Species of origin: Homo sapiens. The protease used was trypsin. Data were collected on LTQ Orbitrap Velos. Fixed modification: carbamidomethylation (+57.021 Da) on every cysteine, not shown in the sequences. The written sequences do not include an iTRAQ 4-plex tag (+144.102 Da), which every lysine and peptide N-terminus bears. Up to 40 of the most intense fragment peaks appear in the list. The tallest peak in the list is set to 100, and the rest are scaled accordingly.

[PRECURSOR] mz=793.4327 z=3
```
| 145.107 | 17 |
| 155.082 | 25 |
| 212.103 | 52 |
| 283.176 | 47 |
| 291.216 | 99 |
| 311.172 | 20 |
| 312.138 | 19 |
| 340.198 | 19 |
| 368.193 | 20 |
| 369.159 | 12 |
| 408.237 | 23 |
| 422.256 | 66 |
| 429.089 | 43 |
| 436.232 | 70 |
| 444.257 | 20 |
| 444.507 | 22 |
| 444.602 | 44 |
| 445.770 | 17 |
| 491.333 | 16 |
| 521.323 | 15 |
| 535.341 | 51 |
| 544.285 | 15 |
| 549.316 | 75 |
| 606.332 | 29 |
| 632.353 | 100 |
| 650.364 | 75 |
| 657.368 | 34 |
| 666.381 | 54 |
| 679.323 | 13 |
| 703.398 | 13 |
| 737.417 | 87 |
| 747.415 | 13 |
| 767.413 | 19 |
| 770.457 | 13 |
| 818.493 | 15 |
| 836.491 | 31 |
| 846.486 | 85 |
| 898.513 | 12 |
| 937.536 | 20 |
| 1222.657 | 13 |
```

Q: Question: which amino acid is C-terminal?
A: It is lysine (K).

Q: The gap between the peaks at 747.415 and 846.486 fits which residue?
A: Between the peaks lies a gap of 99.071, matching valine (V), for which the residue mass is 99.068.

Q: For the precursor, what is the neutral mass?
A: 2377.276 Da, calculated as (m/z − 1.00728) × 3.

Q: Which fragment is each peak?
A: 291.216 = y1 +K | 422.256 = y2 +M | 535.341 = y3 +L | 666.381 = y4 +M | 737.417 = y5 +A | 836.491 = y6 +V | 937.536 = y7 +T | 1222.657 = y10 +GPM | 436.232 = b3 +AGY | 549.316 = b4 +I | 650.364 = b5 +T | 747.415 = b6 +P | 846.486 = b7 +V | 632.353 = b5-18 | 408.237 = a3 | 521.323 = a4 | 818.493 = a7 | 155.082 = internal PG | 212.103 = internal PGG | 311.172 = internal VPGG | 368.193 = internal PGGVG | 145.107 = intact tag

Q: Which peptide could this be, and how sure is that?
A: {"AGYITPVPGGVGPMTVAMLMK": "99%"}

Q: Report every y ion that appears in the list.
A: y1, y2, y3, y4, y5, y6, y7 and y10.

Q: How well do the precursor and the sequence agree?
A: The expected m/z is 793.4345, making the error -2.2 ppm.